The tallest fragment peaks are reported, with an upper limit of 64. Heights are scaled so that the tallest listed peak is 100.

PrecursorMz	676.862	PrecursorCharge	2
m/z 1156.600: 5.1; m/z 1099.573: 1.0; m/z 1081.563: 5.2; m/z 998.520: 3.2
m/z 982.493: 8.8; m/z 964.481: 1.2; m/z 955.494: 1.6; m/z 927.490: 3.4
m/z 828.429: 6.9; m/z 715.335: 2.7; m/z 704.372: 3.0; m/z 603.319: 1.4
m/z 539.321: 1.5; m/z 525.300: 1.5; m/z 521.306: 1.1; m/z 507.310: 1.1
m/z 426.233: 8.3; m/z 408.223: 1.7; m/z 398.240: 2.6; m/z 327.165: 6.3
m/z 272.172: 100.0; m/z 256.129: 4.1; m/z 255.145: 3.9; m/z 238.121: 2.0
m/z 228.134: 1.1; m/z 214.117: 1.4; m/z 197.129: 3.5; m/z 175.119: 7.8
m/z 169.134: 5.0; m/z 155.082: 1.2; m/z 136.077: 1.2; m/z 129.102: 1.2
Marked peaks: 175.119 [y1 +R], 272.172 [y2 +P], 715.335 [y6], 828.429 [y7 +L], 927.490 [y8 +V], 998.520 [y9 +A], 1099.573 [y10 +T], 1156.600 [y11 +G], 197.129 [b2 +VP], 426.233 [b5 +GTA], 525.300 [b6 +V], 1081.563 [b11], 255.145 [y2-NH3], 408.223 [b5-H2O], 169.134 [a2], 398.240 [a5], 155.082 [int PG], 214.117 [int NV], 228.134 [int LN], 238.121 [int PGT-H2O], 256.129 [int PGT], 327.165 [int PGTA], 539.321 [int PGTAVL]
Interpretation: VPGTAVLNVDDPR
P(correct): 0.99
Molecular formula: C58H97N17O20
Theoretical neutral mass: 1351.7096 Da
Explained intensity: 90%
Bonds covered: 8 of 12
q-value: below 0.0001

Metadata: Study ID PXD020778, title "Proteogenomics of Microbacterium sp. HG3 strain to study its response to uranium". The sample was prepared from Microbacterium sp. Proteins were digested with trypsin. The instrument was Q Exactive HF.